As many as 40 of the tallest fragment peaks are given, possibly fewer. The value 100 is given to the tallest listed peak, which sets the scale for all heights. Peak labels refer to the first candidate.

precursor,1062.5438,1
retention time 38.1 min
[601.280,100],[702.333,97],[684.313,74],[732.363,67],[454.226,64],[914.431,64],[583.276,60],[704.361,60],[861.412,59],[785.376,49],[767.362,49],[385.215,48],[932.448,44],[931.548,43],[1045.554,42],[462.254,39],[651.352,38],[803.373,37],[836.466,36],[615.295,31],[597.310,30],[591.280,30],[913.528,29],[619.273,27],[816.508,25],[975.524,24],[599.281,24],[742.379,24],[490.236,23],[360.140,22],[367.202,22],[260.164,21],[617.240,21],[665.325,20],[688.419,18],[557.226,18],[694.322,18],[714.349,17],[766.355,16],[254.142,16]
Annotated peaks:
260.164  y2
385.215  b4
454.226  b5-H2O
462.254  y4
583.276  b6-H2O
591.280  y5
601.280  b6
615.295  int. PLSSET
684.313  b7-H2O
702.333  b7
785.376  b8-H2O
803.373  b8
861.412  y8-NH3
914.431  b9-NH3
975.524  y9
Top hit: SPLSSETTQL
Match confidence: 0.99
Theoretical neutral mass: 1061.5241 Da
Share of listed intensity explained: 52%
Backbone bonds with an ion: 6 of 9
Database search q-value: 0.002
Organism: Homo sapiens
Precursor neutral mass: 1061.537 Da
Order not shown by the fragments: P2-S4, Q9-L10

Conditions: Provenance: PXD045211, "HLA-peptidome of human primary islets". Origin (species): Homo sapiens. A protease was not used on the sample before the peptides were measured. Source instrument: timsTOF SCP.